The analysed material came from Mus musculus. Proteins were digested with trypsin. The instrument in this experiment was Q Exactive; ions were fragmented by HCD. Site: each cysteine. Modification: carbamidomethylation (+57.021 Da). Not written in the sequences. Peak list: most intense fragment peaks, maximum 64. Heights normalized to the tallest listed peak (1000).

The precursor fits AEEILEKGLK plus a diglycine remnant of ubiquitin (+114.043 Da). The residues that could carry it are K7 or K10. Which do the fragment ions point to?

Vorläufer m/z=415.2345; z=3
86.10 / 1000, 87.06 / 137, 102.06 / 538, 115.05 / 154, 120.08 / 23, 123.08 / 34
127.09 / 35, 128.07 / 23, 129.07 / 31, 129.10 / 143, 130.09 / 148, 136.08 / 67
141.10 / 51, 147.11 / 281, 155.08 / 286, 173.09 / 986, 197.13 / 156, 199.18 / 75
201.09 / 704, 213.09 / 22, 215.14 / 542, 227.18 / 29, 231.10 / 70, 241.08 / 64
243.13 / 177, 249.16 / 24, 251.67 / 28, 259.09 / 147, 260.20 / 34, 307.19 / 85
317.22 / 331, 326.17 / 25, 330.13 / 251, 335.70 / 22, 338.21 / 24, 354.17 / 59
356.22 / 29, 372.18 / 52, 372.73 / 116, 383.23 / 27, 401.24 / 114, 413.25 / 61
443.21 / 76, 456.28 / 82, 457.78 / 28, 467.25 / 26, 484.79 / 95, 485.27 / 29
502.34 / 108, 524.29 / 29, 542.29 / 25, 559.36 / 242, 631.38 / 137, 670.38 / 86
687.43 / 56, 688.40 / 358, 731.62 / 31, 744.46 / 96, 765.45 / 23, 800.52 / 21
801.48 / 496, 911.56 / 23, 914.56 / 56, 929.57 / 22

Modification at K7 explains y1 at 147.11, y2 at 260.20 and y3 at 317.22; modification at K10 does not. The site turns out to be K7: AEEILEK(+114.04)GLK.

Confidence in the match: almost certain
Ions assigned: 147.11 = y1 +K | 260.20 = y2 +L | 317.22 = y3 +G | 559.36 = y4 +K(+114.04) | 688.40 = y5 +E | 801.48 = y6 +L | 401.24 = y6^2+ | 914.56 = y7 +I | 457.78 = y7^2+ | 201.09 = b2 +AE | 330.13 = b3 +E | 443.21 = b4 +I | 129.10 = y1-H2O | 130.09 = y1-NH3 | 670.38 = y5-H2O | 335.70 = y5-H2O^2+ | 173.09 = a2 | 199.18 = internal IL-CO | 215.14 = internal EI-CO | 227.18 = internal IL | 231.10 = internal EE-CO | 241.08 = internal EE-H2O | 243.13 = internal EI | 259.09 = internal EE | 413.25 = internal K(+114.04)GL | 485.27 = internal LEK(+114.04) | 542.29 = internal LEK(+114.04)G | 86.10 = Imm-L/I | 102.06 = Imm-E